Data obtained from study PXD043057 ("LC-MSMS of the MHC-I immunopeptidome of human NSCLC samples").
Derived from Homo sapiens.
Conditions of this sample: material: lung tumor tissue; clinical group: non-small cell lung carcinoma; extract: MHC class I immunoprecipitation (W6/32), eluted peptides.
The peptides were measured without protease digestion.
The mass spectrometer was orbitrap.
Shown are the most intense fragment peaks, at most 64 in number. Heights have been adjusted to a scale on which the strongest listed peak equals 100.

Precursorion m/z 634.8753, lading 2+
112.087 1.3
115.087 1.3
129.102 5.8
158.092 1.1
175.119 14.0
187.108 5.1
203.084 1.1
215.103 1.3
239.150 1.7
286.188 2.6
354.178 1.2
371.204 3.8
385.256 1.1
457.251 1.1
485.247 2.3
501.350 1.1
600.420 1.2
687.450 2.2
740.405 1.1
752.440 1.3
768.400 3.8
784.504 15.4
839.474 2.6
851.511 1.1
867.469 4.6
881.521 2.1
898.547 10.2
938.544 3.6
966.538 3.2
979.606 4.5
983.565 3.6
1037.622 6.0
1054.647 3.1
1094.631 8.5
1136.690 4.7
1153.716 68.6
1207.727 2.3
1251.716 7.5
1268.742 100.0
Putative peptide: DVRNPSVVVKR
How sure: very high
Not ruled out: none
Modifications: none
Formula: C54H97N19O16
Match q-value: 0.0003
From protein: Collagen alpha-3(VI) chain (COL6A3, P12111)
Observed mass: 1267.736 Da
Assigned peaks: 112.087 = R-NH3 immonium, 158.092 = y1-NH3, 175.119 = y1, 187.108 = a2, 215.103 = b2, 286.188 = y2-NH3, 354.178 = b3-NH3, 371.204 = b3, 385.256 = y3-NH3, 457.251 = a4, 485.247 = b4, 501.350 = y4, 600.420 = y5, 687.450 = y6, 740.405 = a7, 768.400 = b7, 784.504 = y7, 839.474 = a8, 867.469 = b8, 881.521 = y8-NH3, 898.547 = y8, 938.544 = a9, 966.538 = b9, 1037.622 = y9-NH3, 1054.647 = y9, 1094.631 = b10, 1136.690 = y10-NH3, 1153.716 = y10, 1268.742 = parent